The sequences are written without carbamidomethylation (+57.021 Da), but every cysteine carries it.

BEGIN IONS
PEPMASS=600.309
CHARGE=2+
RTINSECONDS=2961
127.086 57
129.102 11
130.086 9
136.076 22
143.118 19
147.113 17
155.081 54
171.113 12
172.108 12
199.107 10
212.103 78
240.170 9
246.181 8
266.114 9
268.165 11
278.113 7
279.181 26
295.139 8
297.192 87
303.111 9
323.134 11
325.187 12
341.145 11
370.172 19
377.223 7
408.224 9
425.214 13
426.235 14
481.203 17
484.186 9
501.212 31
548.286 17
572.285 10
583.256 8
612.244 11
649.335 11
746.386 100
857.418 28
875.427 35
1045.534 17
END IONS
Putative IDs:
  GPGIEPTGNMVK (confidence 0.99)
Elemental formula: C51H86N14O17S; Monoisotopic mass: 1198.6016 Da; Intensity explained: 76%; Order taken from the database: G1-P2, G8-N9
Peak identities: 746.39 -> y7 | 297.19 -> a4 | 212.10 -> b3 | 127.09 -> a2 | 155.08 -> b2 | 875.43 -> y8 | 501.21 -> int(PTGNM) | 857.42 -> y8-H2O | 143.12 -> int(GI-CO) | 370.17 -> int(PTGN) | 147.11 -> y1 | 548.29 -> y5 | 1045.53 -> y10 | 325.19 -> b4 | 171.11 -> int(GI) | 649.34 -> y6 | 129.10 -> y1-H2O | 268.17 -> int(PGI) | 199.11 -> int(PT) | 130.09 -> y1-NH3 | 303.11 -> int(GNM) | 246.18 -> y2 | 377.22 -> y3

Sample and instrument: Material from Homo sapiens was analysed. Recorded for this sample: clinical group: histologically normal; time: adult; material: rectum; extract: basic reversed-phase peptide fractionation; method: basic reversed-phase fractionation, LTQ Orbitrap Elite; fraction: 02. Fragmentation technique: HCD.